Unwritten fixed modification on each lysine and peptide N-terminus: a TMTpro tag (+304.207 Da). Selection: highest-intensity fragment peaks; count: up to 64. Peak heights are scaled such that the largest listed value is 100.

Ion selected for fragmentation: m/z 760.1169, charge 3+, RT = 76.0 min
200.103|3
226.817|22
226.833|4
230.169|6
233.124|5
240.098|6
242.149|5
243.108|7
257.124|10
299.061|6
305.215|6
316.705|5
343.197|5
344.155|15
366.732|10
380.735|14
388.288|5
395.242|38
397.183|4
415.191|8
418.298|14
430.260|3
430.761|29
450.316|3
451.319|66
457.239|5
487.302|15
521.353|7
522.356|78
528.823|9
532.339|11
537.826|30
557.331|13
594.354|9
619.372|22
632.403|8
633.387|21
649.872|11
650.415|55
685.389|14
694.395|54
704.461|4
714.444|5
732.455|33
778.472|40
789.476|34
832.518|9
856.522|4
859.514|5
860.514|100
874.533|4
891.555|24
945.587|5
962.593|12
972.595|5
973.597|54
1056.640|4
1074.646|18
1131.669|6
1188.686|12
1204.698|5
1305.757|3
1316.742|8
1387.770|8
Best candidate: INSLGALTGGQALQQAK
Conf.: almost certain
Not ruled out: none found
Intensity explained: 66% | Bonds covered: 16 of 16 | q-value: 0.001 | Measured neutral mass: 2277.329 Da | Cleavage: one end was not made by the enzyme
Ions assigned: {"451.319": "y_1", "522.356": "y_2", "650.415": "y_3", "778.472": "y_4", "891.555": "y_5", "962.593": "y_6", "1204.698": "y_9", "418.298": "b_1", "532.339": "b_2", "619.372": "b_3", "732.455": "b_4", "789.476": "b_5", "860.514": "b_6", "973.597": "b_7", "1074.646": "b_8", "1131.669": "b_9", "1188.686": "b_10", "1316.742": "b_11", "1387.770": "b_12", "632.403": "y_3-H2O", "633.387": "y_3-NH3", "874.533": "y_5-NH3", "714.444": "b_4-H2O", "1056.640": "b_8-H2O", "704.461": "a_4", "832.518": "a_6", "200.103": "QA internal", "242.149": "LQ internal", "243.108": "GGQ internal", "257.124": "QQ internal", "343.197": "GALT internal", "344.155": "TGGQ internal", "305.215": "intact tag"}

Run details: Protein cleavage by trypsin. Instrument: Orbitrap Fusion Lumos.